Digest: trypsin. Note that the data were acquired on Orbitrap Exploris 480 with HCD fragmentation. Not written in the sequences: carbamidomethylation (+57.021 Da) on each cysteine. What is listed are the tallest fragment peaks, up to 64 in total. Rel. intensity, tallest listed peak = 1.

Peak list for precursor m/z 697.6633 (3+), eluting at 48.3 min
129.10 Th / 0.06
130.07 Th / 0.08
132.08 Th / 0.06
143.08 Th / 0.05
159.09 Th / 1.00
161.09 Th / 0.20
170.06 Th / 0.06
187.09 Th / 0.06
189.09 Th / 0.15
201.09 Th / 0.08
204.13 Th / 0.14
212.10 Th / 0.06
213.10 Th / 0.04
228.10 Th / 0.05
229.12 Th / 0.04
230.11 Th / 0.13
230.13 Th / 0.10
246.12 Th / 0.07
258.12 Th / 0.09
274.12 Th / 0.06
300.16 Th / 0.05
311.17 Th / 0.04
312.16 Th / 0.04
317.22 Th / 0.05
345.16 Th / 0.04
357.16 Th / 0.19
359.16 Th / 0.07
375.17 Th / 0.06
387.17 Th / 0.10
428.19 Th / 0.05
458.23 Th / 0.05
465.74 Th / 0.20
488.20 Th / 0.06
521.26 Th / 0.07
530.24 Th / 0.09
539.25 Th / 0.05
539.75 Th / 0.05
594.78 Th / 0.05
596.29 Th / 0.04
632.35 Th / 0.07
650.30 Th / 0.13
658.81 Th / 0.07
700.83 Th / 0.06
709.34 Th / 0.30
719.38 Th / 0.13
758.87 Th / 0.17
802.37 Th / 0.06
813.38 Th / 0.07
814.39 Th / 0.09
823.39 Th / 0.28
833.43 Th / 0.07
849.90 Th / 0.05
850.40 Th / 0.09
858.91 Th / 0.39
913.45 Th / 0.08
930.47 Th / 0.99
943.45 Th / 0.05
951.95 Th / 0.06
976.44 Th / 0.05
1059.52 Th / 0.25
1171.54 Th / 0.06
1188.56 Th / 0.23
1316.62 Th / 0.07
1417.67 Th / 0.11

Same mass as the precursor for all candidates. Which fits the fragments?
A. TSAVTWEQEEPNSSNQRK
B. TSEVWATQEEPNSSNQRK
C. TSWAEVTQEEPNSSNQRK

C, sequence TSWAEVTQEEPNSSNQRK.

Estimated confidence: very high
Assigned peaks:
y1-H2O+: 129.10
Imm-W: 159.09
a2+: 161.09
b2+: 189.09
internal AE: 201.09
internal PN: 212.10
internal EV: 229.12
internal TQ: 230.11
internal WA-CO: 230.13
internal SW-CO: 246.12
internal WA: 258.12
internal SW: 274.12
internal AEV: 300.16
internal SWA: 345.16
b3-H2O+: 357.16
internal TQE: 359.16
b3+: 375.17
internal WAE: 387.17
b4-H2O+: 428.19
y8++: 465.74
internal TQEE: 488.20
y9-H2O++: 521.26
y10++: 594.78
y5+: 632.35
y11-NH3++: 650.30
y11++: 658.81
y12++: 709.34
y6+: 719.38
y13++: 758.87
y14-H2O++: 814.39
y14++: 823.39
y7+: 833.43
y15-H2O++: 849.90
y15-NH3++: 850.40
y15++: 858.91
y8-NH3+: 913.45
y8+: 930.47
y16++: 951.95
y9+: 1059.52
y10-NH3+: 1171.54
y10+: 1188.56
y11+: 1316.62
y12+: 1417.67